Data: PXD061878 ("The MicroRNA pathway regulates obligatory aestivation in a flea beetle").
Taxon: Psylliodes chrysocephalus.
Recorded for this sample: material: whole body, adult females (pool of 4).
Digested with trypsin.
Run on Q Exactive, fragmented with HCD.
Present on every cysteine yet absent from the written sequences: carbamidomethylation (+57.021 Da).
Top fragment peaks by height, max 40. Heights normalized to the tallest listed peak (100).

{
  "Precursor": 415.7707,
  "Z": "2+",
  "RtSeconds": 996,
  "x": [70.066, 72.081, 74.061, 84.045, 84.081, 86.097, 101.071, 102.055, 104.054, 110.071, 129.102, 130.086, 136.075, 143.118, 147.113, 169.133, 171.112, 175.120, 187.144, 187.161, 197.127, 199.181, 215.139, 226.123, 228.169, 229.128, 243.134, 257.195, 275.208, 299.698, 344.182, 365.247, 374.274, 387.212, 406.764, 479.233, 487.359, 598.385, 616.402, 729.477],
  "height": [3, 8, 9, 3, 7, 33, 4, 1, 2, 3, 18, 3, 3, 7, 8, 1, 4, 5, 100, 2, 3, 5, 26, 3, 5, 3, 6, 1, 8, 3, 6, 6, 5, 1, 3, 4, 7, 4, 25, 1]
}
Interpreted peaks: 147.113 is y1 +K, 275.208 is y2 +K, 374.274 is y3 +V, 487.359 is y4 +I, 616.402 is y5 +E, 365.247 is y6^2 +L, 215.139 is b2 +TL, 344.182 is b3 +E, 129.102 is y1-H2O, 130.086 is y1-NH3, 257.195 is y2-H2O, 598.385 is y5-H2O, 299.698 is y5-H2O^2, 197.127 is b2-H2O, 74.061 is a1, 187.144 is a2, 406.764 is parent-H2O^2, 228.169 is internal VK, 243.134 is internal LE, 72.081 is imm V, 84.045 is imm E-H2O, 84.081 is imm K-NH3, 86.097 is imm L/I, 102.055 is imm E
Ranked matches:
1) TLEIVKK	50%
2) TLELVKK	50%